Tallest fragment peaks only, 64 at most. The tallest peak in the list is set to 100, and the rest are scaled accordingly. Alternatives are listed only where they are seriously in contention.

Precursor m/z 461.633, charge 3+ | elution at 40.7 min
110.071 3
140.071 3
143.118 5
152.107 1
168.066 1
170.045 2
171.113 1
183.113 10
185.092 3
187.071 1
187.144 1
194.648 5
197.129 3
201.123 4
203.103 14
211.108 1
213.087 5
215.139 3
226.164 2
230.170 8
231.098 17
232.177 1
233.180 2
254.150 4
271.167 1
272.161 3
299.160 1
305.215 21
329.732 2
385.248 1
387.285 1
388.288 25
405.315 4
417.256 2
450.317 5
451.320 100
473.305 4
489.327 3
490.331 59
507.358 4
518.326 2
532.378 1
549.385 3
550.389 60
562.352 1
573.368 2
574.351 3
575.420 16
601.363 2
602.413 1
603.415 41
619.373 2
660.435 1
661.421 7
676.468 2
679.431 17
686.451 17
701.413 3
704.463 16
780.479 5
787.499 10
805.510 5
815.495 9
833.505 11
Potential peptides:
- K[TMTpro]GLTEVK[TMTpro] | 60%
- [TMTpro]-KGLTEVK[TMTpro] | 15%
These differ only in where the modification sits.
Neutral mass: 1381.877 Da
Annotated peaks for the leading candidate:
ion	m/z
y1	451.320
y2	550.389
b2	490.331
b3	603.415
intact tag	305.215
internal TE	231.098
y3	679.431
b4-18	686.451
b4	704.463
a3	575.420
internal TE-28	203.103
b5	833.505
b5-18	815.495
y3-18	661.421
y4	780.479
a5	805.510
internal TE-18	213.087
internal GL-28	143.118
internal GLT-18	254.150
a1	405.315
b2-17	473.305
internal LT-18	197.129
internal LT	215.139
internal GLT	272.161
y1^2+	226.164
a4	676.468
b5^2+	417.256
internal GL	171.113
y2-18	532.378
internal LT-28	187.144

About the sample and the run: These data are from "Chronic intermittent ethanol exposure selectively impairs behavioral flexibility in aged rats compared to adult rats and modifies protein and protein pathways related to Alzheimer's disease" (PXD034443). Sample source (organism): Rattus norvegicus. The sample: material: hippocampus; time: young adult (8 weeks old at start); tmt mix: ethanol gavage and water gavage rats; fraction: 4. The protease here was trypsin. Run on Q Exactive HF.